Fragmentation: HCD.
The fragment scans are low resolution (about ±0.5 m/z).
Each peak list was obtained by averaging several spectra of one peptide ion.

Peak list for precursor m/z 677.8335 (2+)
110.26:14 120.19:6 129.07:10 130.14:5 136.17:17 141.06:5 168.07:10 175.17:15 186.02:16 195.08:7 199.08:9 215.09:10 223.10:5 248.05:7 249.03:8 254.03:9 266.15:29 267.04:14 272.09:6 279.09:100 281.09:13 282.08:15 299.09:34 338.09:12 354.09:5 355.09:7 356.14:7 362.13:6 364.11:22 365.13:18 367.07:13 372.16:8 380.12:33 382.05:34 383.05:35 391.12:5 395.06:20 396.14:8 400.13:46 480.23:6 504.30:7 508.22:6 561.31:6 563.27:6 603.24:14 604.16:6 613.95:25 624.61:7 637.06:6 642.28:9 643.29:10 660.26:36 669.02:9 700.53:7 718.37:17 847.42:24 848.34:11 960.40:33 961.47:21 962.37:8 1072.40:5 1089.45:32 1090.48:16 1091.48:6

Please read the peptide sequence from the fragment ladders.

The precursor ion (m/z 677.8335, charge 2+) has a neutral mass of 1353.652 Da.

y ions read from the C-terminal end; the starting point is water plus a proton (19.018):
y1 175.17: +156.15 = R
y3 391.12: +215.95 = possibly C + L/I, or D + T, or E + S (order not shown)
y4 504.30: +113.18 = L/I
y5 603.24: +98.94 = V
y6 718.37: +115.13 = D
y7 847.42: +129.05 = E
y8 960.40: +112.98 = L/I
y9 1089.45: +129.05 = E
Remaining mass between the last y ion and MH+: 265.21 = possibly H + K/Q (order not shown)

b ions, from the N-terminus, starting at a proton (1.007):
b? 129.07: +128.06 = possibly K/Q, or A + G (order not shown)
b? 266.15: +137.08 = H
b? 395.06: +128.91 = E
b? 508.22: +113.16 = L/I
b? 637.06: +128.84 = E

Combined: [128.06]HELEDVL[215.95]R. These steps give only the mass of each gap. L = Leu or Ile.

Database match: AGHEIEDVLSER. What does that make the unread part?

Gap 128.06 -> AG (128.059)
Gap 215.95 -> SE (216.075)
Whole peptide: calculated 1353.652 Da, measured 1353.652.

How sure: 99%
Peak assignments:
y(8) 960.40
y(9) 1089.45
b(3) 266.15
y(10) 2+ 613.95
y(7) 847.42
y(8) isotope 961.47
b(4) 395.06
y(6) 718.37
y(9) isotope 1090.48
y(1) 175.17
y(5) 603.24
imm(H) 110.26
a(4) 367.07
y(7) isotope 848.34
b(2) 129.07
y(11) 2+ 642.28
prec-H2O 2+ 669.02
y(4) 504.30
b(3)-H2O 248.05
b(5) 508.22
y(5) isotope 604.16
a(5) 480.23
b(6) 637.06
y(3) 391.12
y(9)-NH3 1072.40